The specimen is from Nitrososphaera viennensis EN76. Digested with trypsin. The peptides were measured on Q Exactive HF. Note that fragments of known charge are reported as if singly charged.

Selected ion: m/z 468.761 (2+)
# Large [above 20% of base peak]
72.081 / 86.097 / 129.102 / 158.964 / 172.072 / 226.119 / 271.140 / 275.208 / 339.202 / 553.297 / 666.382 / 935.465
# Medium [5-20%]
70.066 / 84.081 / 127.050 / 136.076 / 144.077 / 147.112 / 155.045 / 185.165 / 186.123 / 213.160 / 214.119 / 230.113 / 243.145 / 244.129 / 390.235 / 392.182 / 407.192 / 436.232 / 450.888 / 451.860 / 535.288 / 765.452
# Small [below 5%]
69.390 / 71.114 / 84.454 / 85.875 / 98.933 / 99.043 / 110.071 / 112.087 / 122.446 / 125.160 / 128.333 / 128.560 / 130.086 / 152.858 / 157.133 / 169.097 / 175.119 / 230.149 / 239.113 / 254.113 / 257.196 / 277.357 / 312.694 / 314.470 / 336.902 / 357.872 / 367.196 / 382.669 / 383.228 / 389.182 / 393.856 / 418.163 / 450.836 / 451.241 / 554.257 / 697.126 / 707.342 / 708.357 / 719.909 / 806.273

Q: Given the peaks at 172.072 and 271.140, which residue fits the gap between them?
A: Gap 99.068: valine (V), residue mass 99.068.

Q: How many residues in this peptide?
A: It has 8 residues.

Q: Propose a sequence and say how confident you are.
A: GNVIYDKK (prob. 0.99)

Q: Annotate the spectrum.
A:
147.112,y1
275.208,y2
390.235,y3
553.297,y4
666.382,y5
765.452,y6
383.228,y6 2+
172.072,b2
271.140,b3
129.102,y1-H2O
130.086,y1-NH3
257.196,y2-H2O
535.288,y4-H2O
155.045,b2-NH3
254.113,b3-NH3
367.196,b4-NH3
144.077,a2
243.145,a3
185.165,internal VI-CO
186.123,internal NV-CO
213.160,internal VI
214.119,internal NV
244.129,internal DK
392.182,internal IYD
407.192,internal YDK
72.081,imm. V
84.081,imm. K-NH3
86.097,imm. L/I
136.076,imm. Y

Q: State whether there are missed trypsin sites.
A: No cut occurred after K7, so the count is 1.